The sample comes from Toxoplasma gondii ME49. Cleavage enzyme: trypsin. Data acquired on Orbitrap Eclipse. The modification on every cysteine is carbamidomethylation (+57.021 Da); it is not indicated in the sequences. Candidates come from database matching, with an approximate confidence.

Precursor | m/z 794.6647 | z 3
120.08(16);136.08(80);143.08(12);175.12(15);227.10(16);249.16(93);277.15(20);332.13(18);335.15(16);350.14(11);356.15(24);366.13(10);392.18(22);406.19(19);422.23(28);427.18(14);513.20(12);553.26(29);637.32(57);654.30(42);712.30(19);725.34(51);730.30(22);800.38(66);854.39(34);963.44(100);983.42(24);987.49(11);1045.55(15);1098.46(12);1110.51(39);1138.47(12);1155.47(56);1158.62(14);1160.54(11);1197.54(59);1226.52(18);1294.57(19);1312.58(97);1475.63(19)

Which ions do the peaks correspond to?
mz,ion
175.12,y1 +R
335.15,y2 +C
406.19,y3 +A
553.26,y4 +F
654.30,y5 +T
725.34,y6 +A
854.39,y7 +E
983.42,y8 +E
1098.46,y9 +D
1155.47,y10 +G
1226.52,y11 +A
143.08,b2 +AA
730.30,b9
712.30,b9-H2O
1138.47,b13-H2O
356.15,internal-EPE
427.18,internal-PEEA
120.08,F immonium

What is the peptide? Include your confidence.
#1 AAADGGASEPEEAAGDEEATFACR, probability 99%
Likely also present: LYDSFYYSQSSTK, 2+, precursor 794.86. Ions: b2 277.15, b3 392.18, y4 422.23, y6 637.32, y7 800.38, y8 963.44, y9 1110.51, y10 1197.54, y11 1312.58, y12 1475.63